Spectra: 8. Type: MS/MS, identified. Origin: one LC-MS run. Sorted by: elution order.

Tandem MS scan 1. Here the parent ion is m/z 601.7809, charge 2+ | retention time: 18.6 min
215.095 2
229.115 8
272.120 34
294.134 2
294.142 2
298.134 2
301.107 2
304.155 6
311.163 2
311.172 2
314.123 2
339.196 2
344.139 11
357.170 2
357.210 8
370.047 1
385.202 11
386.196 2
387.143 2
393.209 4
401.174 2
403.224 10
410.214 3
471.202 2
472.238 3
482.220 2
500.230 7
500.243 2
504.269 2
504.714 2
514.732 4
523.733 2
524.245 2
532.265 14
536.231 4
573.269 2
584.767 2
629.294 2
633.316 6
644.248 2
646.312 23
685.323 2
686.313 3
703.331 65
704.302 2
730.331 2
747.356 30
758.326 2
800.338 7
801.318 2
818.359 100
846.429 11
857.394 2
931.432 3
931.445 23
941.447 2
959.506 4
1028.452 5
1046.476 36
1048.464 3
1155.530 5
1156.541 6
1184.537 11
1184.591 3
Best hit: GVDLDGNEVER
Est. probability: 99%
Share of listed intensity explained: 74%; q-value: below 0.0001
What each peak is:
215.095 2 unassigned
229.115 8 int DL
272.120 34 b3
294.134 2 unassigned
294.142 2 unassigned
298.134 2 unassigned
301.107 2 unassigned
304.155 6 y2
311.163 2 unassigned
311.172 2 unassigned
314.123 2 unassigned
339.196 2 unassigned
344.139 11 int DLD
357.170 2 unassigned
357.210 8 a4
370.047 1 unassigned
385.202 11 b4
386.196 2 y3-17
387.143 2 unassigned
393.209 4 unassigned
401.174 2 y7-17(2+)
403.224 10 y3
410.214 3 unassigned
471.202 2 unassigned
472.238 3 a5
482.220 2 b5-18
500.230 7 b5
500.243 2 unassigned
504.269 2 unassigned
504.714 2 unassigned
514.732 4 y9-18(2+)
523.733 2 y9(2+)
524.245 2 unassigned
532.265 14 y4
536.231 4 unassigned
573.269 2 y10(2+)
584.767 2 unassigned
629.294 2 y5-17
633.316 6 unassigned
644.248 2 unassigned
646.312 23 y5
685.323 2 y6-18
686.313 3 y6-17
703.331 65 y6
704.302 2 unassigned
730.331 2 unassigned
747.356 30 unassigned
758.326 2 unassigned
800.338 7 b8
801.318 2 y7-17
818.359 100 y7
846.429 11 unassigned
857.394 2 unassigned
931.432 3 unassigned
931.445 23 y8
941.447 2 unassigned
959.506 4 unassigned
1028.452 5 b10
1046.476 36 y9
1048.464 3 unassigned
1155.530 5 unassigned
1156.541 6 unassigned
1184.537 11 unassigned
1184.591 3 unassigned

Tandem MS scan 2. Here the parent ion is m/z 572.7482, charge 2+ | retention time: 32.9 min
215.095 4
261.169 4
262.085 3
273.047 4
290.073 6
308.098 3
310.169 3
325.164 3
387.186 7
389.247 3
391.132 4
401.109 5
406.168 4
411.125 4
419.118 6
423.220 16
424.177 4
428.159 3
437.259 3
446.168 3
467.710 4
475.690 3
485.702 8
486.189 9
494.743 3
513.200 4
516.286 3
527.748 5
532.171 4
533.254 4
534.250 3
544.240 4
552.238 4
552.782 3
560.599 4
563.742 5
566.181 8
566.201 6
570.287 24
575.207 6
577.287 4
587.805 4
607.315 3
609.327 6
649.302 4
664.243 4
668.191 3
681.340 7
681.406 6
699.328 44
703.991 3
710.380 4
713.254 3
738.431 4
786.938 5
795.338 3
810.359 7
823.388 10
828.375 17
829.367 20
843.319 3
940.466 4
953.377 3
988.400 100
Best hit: GVC(+57.02)EEFFEK
Est. probability: 99%
Share of listed intensity explained: 54%; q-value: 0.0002
What each peak is:
215.095 4 unassigned
261.169 4 unassigned
262.085 3 unassigned
273.047 4 unassigned
290.073 6 unassigned
308.098 3 unassigned
310.169 3 unassigned
325.164 3 unassigned
387.186 7 unassigned
389.247 3 unassigned
391.132 4 unassigned
401.109 5 int C(+57.02)EE-18
406.168 4 unassigned
411.125 4 unassigned
419.118 6 int C(+57.02)EE
423.220 16 y3
424.177 4 unassigned
428.159 3 b4-18
437.259 3 unassigned
446.168 3 b4
467.710 4 unassigned
475.690 3 unassigned
485.702 8 y7-18(2+)
486.189 9 y7-17(2+)
494.743 3 unassigned
513.200 4 unassigned
516.286 3 unassigned
527.748 5 unassigned
532.171 4 unassigned
533.254 4 unassigned
534.250 3 unassigned
544.240 4 y8(2+)
552.238 4 unassigned
552.782 3 unassigned
560.599 4 unassigned
563.742 5 p-18(2+)
566.181 8 unassigned
566.201 6 unassigned
570.287 24 y4
575.207 6 b5
577.287 4 unassigned
587.805 4 unassigned
607.315 3 unassigned
609.327 6 unassigned
649.302 4 unassigned
664.243 4 unassigned
668.191 3 unassigned
681.340 7 unassigned
681.406 6 unassigned
699.328 44 y5
703.991 3 unassigned
710.380 4 unassigned
713.254 3 unassigned
738.431 4 unassigned
786.938 5 unassigned
795.338 3 unassigned
810.359 7 y6-18
823.388 10 unassigned
828.375 17 y6
829.367 20 unassigned
843.319 3 unassigned
940.466 4 unassigned
953.377 3 unassigned
988.400 100 y7

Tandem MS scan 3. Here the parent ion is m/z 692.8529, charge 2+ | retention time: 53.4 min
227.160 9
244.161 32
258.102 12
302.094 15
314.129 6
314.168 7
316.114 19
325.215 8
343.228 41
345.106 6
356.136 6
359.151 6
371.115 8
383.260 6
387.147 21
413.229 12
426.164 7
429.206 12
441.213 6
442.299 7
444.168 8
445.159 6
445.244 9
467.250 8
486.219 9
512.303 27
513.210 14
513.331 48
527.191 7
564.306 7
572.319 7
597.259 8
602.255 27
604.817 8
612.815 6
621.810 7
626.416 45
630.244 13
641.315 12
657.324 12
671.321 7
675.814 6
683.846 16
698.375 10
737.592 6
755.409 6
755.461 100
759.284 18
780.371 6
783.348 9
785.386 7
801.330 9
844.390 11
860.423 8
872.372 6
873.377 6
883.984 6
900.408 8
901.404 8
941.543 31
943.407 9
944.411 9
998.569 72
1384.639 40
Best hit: AADEGWEIAVVPK
Est. probability: 99%
Share of listed intensity explained: 63%; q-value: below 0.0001
What each peak is:
227.160 9 unassigned
244.161 32 y2
258.102 12 b3
302.094 15 int DEG
314.129 6 unassigned
314.168 7 int EIA
316.114 19 unassigned
325.215 8 unassigned
343.228 41 y3
345.106 6 unassigned
356.136 6 unassigned
359.151 6 a4
371.115 8 unassigned
383.260 6 int IAVV
387.147 21 b4
413.229 12 unassigned
426.164 7 b5-18
429.206 12 int WEI
441.213 6 unassigned
442.299 7 y4
444.168 8 b5
445.159 6 unassigned
445.244 9 unassigned
467.250 8 unassigned
486.219 9 unassigned
512.303 27 unassigned
513.210 14 unassigned
513.331 48 y5
527.191 7 unassigned
564.306 7 y10(2+)
572.319 7 unassigned
597.259 8 unassigned
602.255 27 a6
604.817 8 unassigned
612.815 6 y11-18(2+)
621.810 7 y11(2+)
626.416 45 y6
630.244 13 b6
641.315 12 unassigned
657.324 12 y12(2+)
671.321 7 unassigned
675.814 6 unassigned
683.846 16 p-18(2+)
698.375 10 unassigned
737.592 6 unassigned
755.409 6 unassigned
755.461 100 y7
759.284 18 b7
780.371 6 unassigned
783.348 9 unassigned
785.386 7 unassigned
801.330 9 unassigned
844.390 11 unassigned
860.423 8 unassigned
872.372 6 b8
873.377 6 unassigned
883.984 6 unassigned
900.408 8 unassigned
901.404 8 unassigned
941.543 31 y8
943.407 9 b9
944.411 9 b9+i
998.569 72 y9
1384.639 40 unassigned

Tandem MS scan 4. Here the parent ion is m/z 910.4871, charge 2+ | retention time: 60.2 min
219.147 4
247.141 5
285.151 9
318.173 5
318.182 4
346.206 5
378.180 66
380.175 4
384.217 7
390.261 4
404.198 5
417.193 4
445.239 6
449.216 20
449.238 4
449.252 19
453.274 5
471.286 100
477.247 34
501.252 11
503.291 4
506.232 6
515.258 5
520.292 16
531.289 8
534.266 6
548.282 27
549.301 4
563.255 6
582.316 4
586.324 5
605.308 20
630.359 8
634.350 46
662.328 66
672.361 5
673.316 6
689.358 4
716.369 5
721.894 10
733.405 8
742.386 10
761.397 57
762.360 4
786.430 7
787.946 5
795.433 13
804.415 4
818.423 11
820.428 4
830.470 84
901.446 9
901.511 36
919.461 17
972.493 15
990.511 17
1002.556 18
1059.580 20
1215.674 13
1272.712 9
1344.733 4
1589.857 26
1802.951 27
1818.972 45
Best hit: MVFVAGGVGTAPVYPQVK
Est. probability: 99%
Share of listed intensity explained: 76%; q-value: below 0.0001
What each peak is:
219.147 4 int VF-28
247.141 5 int VF
285.151 9 int VAGG
318.173 5 unassigned
318.182 4 int FVA
346.206 5 unassigned
378.180 66 b3
380.175 4 unassigned
384.217 7 unassigned
390.261 4 unassigned
404.198 5 unassigned
417.193 4 unassigned
445.239 6 unassigned
449.216 20 unassigned
449.238 4 unassigned
449.252 19 a4
453.274 5 unassigned
471.286 100 y4
477.247 34 b4
501.252 11 unassigned
503.291 4 unassigned
506.232 6 unassigned
515.258 5 unassigned
520.292 16 a5
531.289 8 unassigned
534.266 6 unassigned
548.282 27 b5
549.301 4 unassigned
563.255 6 unassigned
582.316 4 unassigned
586.324 5 unassigned
605.308 20 b6
630.359 8 unassigned
634.350 46 y5
662.328 66 b7
672.361 5 y14(2+)
673.316 6 unassigned
689.358 4 unassigned
716.369 5 unassigned
721.894 10 y15(2+)
733.405 8 y6
742.386 10 unassigned
761.397 57 b8
762.360 4 unassigned
786.430 7 y16-18(2+)
787.946 5 unassigned
795.433 13 y16(2+)
804.415 4 unassigned
818.423 11 b9
820.428 4 unassigned
830.470 84 y7
901.446 9 b10-18
901.511 36 y8
919.461 17 b10
972.493 15 b11-18
990.511 17 b11
1002.556 18 y9
1059.580 20 y10
1215.674 13 y12
1272.712 9 y13
1344.733 4 unassigned
1589.857 26 y16
1802.951 27 unassigned
1818.972 45 unassigned

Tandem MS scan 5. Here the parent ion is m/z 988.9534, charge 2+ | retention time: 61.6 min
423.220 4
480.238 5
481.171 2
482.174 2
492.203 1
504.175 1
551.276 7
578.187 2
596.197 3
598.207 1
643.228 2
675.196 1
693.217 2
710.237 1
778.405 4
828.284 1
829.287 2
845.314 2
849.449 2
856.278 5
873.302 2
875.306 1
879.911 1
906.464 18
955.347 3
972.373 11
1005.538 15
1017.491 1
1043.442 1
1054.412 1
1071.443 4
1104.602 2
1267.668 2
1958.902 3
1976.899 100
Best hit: YGMEDNYVVGANIAGFEK
Est. probability: 99%
Share of listed intensity explained: 92%; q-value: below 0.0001
What each peak is:
423.220 4 y3
480.238 5 y4
481.171 2 b4
482.174 2 unassigned
492.203 1 int DNYV
504.175 1 unassigned
551.276 7 y5
578.187 2 b5-18
596.197 3 b5
598.207 1 unassigned
643.228 2 unassigned
675.196 1 unassigned
693.217 2 b6-17
710.237 1 b6
778.405 4 y7
828.284 1 unassigned
829.287 2 unassigned
845.314 2 a7
849.449 2 y8
856.278 5 b7-17
873.302 2 b7
875.306 1 unassigned
879.911 1 unassigned
906.464 18 y9
955.347 3 b8-17
972.373 11 b8
1005.538 15 y10
1017.491 1 unassigned
1043.442 1 a9
1054.412 1 b9-17
1071.443 4 b9
1104.602 2 y11
1267.668 2 y12
1958.902 3 unassigned
1976.899 100 p

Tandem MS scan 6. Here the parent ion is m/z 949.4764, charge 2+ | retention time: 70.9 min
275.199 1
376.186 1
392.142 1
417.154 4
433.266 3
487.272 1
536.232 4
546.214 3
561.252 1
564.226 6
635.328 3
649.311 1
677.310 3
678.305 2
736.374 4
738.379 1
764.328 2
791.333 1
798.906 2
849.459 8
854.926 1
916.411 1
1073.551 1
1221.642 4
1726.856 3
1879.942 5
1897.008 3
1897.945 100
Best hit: ATEDFLSWVITSDTGKK
Est. probability: 90%
Share of listed intensity explained: 28%; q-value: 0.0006
What each peak is:
275.199 1 unassigned
376.186 1 unassigned
392.142 1 int EDF
417.154 4 b4
433.266 3 y4
487.272 1 unassigned
536.232 4 a5
546.214 3 b5-18
561.252 1 unassigned
564.226 6 b5
635.328 3 y6
649.311 1 a6
677.310 3 b6
678.305 2 unassigned
736.374 4 y7
738.379 1 unassigned
764.328 2 b7
791.333 1 unassigned
798.906 2 y14(2+)
849.459 8 y8
854.926 1 y15-17(2+)
916.411 1 unassigned
1073.551 1 unassigned
1221.642 4 y11
1726.856 3 unassigned
1879.942 5 unassigned
1897.008 3 unassigned
1897.945 100 unassigned

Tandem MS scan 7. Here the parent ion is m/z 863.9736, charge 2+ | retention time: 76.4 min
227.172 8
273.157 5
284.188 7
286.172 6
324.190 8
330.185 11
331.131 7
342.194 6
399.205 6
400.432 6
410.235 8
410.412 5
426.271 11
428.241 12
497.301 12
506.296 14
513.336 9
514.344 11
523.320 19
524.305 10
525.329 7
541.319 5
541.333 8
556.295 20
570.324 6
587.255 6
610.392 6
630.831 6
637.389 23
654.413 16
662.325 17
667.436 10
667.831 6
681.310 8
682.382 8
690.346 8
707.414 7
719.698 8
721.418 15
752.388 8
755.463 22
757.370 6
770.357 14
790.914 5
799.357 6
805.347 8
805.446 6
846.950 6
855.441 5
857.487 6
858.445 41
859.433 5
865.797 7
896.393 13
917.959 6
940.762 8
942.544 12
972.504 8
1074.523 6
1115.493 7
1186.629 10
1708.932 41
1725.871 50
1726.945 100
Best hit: QVLSLITNPVDVIC(+57.02)R
Est. probability: 90%
Share of listed intensity explained: 37%; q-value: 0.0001
What each peak is:
227.172 8 unassigned
273.157 5 unassigned
284.188 7 unassigned
286.172 6 unassigned
324.190 8 b3-17
330.185 11 unassigned
331.131 7 unassigned
342.194 6 unassigned
399.205 6 unassigned
400.432 6 unassigned
410.235 8 b4-18
410.412 5 unassigned
426.271 11 unassigned
428.241 12 unassigned
497.301 12 unassigned
506.296 14 unassigned
513.336 9 a5
514.344 11 unassigned
523.320 19 b5-18
524.305 10 b5-17
525.329 7 unassigned
541.319 5 unassigned
541.333 8 b5
556.295 20 unassigned
570.324 6 unassigned
587.255 6 unassigned
610.392 6 unassigned
630.831 6 unassigned
637.389 23 b6-17
654.413 16 b6
662.325 17 y5
667.436 10 unassigned
667.831 6 unassigned
681.310 8 unassigned
682.382 8 unassigned
690.346 8 unassigned
707.414 7 unassigned
719.698 8 unassigned
721.418 15 unassigned
752.388 8 unassigned
755.463 22 b7
757.370 6 unassigned
770.357 14 unassigned
790.914 5 unassigned
799.357 6 unassigned
805.347 8 unassigned
805.446 6 unassigned
846.950 6 unassigned
855.441 5 unassigned
857.487 6 unassigned
858.445 41 y7
859.433 5 unassigned
865.797 7 unassigned
896.393 13 unassigned
917.959 6 unassigned
940.762 8 unassigned
942.544 12 unassigned
972.504 8 unassigned
1074.523 6 unassigned
1115.493 7 unassigned
1186.629 10 y10
1708.932 41 unassigned
1725.871 50 unassigned
1726.945 100 p

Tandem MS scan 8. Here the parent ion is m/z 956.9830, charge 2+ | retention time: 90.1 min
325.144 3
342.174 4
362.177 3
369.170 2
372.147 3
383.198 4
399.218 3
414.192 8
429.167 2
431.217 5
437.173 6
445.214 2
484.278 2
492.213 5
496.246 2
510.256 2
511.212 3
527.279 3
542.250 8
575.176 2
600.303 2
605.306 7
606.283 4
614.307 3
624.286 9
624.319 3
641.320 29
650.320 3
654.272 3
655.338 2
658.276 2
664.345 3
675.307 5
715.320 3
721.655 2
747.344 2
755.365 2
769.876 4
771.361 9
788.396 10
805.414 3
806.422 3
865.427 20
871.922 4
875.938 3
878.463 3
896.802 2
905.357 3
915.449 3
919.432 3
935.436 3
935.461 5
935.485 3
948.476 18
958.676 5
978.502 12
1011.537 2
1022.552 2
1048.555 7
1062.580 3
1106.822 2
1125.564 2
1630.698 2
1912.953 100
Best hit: LGENQVFFLPYLMGER
Est. probability: 99%
Share of listed intensity explained: 66%; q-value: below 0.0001
What each peak is:
325.144 3 unassigned
342.174 4 int NQV
362.177 3 unassigned
369.170 2 unassigned
372.147 3 int ENQ
383.198 4 unassigned
399.218 3 unassigned
414.192 8 b4
429.167 2 unassigned
431.217 5 unassigned
437.173 6 unassigned
445.214 2 unassigned
484.278 2 unassigned
492.213 5 y4
496.246 2 unassigned
510.256 2 unassigned
511.212 3 unassigned
527.279 3 unassigned
542.250 8 b5
575.176 2 unassigned
600.303 2 unassigned
605.306 7 y5
606.283 4 unassigned
614.307 3 unassigned
624.286 9 b6-17
624.319 3 unassigned
641.320 29 b6
650.320 3 unassigned
654.272 3 unassigned
655.338 2 unassigned
658.276 2 unassigned
664.345 3 unassigned
675.307 5 unassigned
715.320 3 unassigned
721.655 2 unassigned
747.344 2 unassigned
755.365 2 unassigned
769.876 4 unassigned
771.361 9 b7-17
788.396 10 b7
805.414 3 unassigned
806.422 3 unassigned
865.427 20 y7
871.922 4 y14(2+)
875.938 3 unassigned
878.463 3 unassigned
896.802 2 unassigned
905.357 3 unassigned
915.449 3 unassigned
919.432 3 unassigned
935.436 3 unassigned
935.461 5 b8
935.485 3 unassigned
948.476 18 p-17(2+)
958.676 5 unassigned
978.502 12 y8
1011.537 2 unassigned
1022.552 2 unassigned
1048.555 7 b9
1062.580 3 unassigned
1106.822 2 unassigned
1125.564 2 y9
1630.698 2 unassigned
1912.953 100 p

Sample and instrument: Cleavage enzyme: trypsin.